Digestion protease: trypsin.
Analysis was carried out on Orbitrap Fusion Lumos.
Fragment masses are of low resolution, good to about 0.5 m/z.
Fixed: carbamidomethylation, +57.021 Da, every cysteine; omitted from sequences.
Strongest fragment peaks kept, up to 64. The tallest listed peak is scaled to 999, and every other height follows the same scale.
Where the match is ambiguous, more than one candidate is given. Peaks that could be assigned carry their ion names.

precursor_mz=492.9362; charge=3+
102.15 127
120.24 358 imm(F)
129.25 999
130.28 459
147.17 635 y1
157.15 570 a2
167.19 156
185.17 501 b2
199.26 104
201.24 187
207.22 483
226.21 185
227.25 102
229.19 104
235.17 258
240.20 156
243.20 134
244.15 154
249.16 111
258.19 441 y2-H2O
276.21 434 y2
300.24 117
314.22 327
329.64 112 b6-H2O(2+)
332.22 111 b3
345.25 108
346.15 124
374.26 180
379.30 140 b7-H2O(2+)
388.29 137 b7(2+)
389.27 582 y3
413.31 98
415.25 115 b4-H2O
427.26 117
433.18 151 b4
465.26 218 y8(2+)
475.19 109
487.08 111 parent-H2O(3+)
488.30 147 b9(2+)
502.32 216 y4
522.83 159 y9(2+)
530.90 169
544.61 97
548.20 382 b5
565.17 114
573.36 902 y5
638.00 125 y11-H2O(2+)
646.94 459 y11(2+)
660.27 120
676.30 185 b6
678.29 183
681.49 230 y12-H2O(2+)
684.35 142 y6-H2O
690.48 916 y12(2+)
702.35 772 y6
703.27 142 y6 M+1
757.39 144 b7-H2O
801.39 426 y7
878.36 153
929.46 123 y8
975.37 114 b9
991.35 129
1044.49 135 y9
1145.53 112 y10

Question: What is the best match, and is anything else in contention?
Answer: PSFTDKVEAILEK
Confidence: 0.99